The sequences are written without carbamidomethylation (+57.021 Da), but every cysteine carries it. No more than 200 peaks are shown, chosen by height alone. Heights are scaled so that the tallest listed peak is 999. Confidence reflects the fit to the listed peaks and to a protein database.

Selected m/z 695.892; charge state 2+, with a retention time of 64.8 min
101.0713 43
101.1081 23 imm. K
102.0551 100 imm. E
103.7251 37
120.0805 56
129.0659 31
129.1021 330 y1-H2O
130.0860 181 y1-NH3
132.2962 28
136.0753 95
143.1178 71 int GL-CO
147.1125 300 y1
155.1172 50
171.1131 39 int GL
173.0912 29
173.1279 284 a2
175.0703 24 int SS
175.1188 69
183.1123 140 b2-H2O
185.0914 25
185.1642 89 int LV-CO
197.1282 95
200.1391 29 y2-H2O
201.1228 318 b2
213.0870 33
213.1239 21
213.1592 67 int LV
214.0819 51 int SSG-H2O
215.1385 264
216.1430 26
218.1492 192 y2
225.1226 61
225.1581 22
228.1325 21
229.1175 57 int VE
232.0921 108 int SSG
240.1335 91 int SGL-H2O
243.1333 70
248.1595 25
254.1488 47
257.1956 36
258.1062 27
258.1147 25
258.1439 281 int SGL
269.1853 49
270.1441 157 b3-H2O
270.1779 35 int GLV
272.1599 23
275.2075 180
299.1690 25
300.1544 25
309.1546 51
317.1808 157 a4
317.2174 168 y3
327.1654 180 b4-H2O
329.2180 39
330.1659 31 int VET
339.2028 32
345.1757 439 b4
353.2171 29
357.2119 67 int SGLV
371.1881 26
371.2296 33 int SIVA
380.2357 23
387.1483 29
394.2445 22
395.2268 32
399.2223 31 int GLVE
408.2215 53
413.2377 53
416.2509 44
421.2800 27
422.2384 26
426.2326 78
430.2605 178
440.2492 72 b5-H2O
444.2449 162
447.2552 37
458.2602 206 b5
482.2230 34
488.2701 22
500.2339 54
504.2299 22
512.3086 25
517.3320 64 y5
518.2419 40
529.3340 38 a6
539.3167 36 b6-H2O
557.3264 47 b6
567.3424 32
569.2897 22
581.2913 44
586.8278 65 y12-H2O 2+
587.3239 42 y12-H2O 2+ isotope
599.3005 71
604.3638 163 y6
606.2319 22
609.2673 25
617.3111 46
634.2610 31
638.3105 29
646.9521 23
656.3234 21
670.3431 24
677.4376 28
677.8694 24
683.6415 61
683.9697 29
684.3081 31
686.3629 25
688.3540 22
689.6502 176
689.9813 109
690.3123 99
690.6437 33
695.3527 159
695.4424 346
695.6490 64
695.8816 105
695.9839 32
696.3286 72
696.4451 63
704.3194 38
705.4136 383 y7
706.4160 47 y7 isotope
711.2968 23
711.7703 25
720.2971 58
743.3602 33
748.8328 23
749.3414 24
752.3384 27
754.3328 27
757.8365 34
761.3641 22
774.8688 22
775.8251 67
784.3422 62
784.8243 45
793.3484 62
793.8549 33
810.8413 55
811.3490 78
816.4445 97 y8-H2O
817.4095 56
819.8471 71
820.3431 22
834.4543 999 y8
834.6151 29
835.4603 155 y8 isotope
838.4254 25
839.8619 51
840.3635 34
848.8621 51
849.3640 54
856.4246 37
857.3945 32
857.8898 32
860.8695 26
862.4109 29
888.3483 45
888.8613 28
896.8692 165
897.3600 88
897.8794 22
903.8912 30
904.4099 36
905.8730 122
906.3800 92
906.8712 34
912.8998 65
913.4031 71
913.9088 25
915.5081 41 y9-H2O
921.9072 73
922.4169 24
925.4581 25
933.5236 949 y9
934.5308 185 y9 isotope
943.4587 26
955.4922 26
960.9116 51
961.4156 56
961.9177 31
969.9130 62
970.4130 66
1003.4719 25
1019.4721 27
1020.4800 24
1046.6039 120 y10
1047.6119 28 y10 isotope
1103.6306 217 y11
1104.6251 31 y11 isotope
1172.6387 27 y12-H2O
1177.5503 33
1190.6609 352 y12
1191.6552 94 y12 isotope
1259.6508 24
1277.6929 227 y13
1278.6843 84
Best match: ISSGLVETSSIVAK 99%
PTMs: none
Elemental formula: C60H107N15O22
Bond coverage: 12 of 13
Order taken from the database: S10-I11

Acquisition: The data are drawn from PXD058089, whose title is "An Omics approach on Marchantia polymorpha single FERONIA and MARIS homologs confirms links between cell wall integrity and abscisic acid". organism=Marchantia polymorpha. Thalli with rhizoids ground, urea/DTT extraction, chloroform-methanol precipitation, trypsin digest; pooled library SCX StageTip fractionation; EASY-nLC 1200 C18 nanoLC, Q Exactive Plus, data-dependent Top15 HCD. Sample details: run type: fraction series; material: thallus with rhizoids; pooled conditions: Tak-1, Tak-2, Mpfer-1, Mpmri-1; extract: strong cation exchange fractionation; fraction: SCX fraction 5. Digestion enzyme: trypsin. Spectra were acquired by HCD fragmentation; the instrument was Q Exactive Plus.